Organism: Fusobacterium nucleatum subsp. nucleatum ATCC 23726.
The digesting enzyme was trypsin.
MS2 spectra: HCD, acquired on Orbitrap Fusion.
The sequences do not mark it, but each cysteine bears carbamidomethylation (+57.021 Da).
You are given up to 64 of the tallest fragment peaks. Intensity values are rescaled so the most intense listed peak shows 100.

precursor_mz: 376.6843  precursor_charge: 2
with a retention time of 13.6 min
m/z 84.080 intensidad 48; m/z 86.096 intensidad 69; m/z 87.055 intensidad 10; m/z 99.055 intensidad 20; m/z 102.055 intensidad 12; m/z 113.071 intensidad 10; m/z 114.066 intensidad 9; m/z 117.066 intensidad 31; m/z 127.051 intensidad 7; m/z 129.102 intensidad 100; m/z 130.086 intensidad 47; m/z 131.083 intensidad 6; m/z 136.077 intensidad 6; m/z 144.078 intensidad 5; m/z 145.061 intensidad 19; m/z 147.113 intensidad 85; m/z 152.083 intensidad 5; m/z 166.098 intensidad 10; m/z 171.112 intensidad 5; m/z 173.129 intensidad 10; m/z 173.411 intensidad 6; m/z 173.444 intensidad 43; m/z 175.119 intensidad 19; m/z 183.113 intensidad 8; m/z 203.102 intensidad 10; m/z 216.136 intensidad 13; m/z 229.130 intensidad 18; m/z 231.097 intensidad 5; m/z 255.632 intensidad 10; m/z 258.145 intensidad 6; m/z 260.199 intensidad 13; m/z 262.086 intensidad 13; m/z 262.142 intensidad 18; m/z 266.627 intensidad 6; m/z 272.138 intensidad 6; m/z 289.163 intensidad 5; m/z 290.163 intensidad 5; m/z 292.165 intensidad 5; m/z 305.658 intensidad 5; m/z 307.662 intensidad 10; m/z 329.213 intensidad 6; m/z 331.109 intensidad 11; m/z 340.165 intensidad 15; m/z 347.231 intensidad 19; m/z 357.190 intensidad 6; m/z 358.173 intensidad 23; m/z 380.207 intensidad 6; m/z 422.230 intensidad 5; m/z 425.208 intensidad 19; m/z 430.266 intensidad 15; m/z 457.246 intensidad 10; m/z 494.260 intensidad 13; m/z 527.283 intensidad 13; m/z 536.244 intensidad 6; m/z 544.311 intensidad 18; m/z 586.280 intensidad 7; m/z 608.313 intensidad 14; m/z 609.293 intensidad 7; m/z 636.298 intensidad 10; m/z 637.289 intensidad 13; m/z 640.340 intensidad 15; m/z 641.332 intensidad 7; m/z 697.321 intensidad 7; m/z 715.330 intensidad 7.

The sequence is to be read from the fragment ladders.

Precursor (2+) at m/z 376.6843: neutral mass 751.354 Da.

y ladder (C-terminus first), start = water + proton (19.018):
y1 147.113: +128.095 = K
y2 260.199: +113.086 = L/I
y3 347.231: +87.032 = S
y4 494.260: +147.029 = M(+15.99)
y5 608.313: +114.053 = N
From the last y ion to the whole peptide (MH+): 144.05 = possibly G + S

That gives <144.05>NM(ox)SLK; these steps do not settle the rest. Any L could be I.

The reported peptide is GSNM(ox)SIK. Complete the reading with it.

GS accounts for the 144.05 gap (calc. 144.053).
Peptide mass: 751.353 Da (calculated).

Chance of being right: 99%
Annotation: imm K-17 = 84.080, imm L/I = 86.096, imm N = 87.055, a2 = 117.066, b2-18 = 127.051, y1-18 = 129.102, y1-17 = 130.086, b2 = 145.061, y1 = 147.113, y2 = 260.199, y3-18 = 329.213, y3 = 347.231, y4-64 = 430.266, y4 = 494.260, y5-64 = 544.311, y5 = 608.313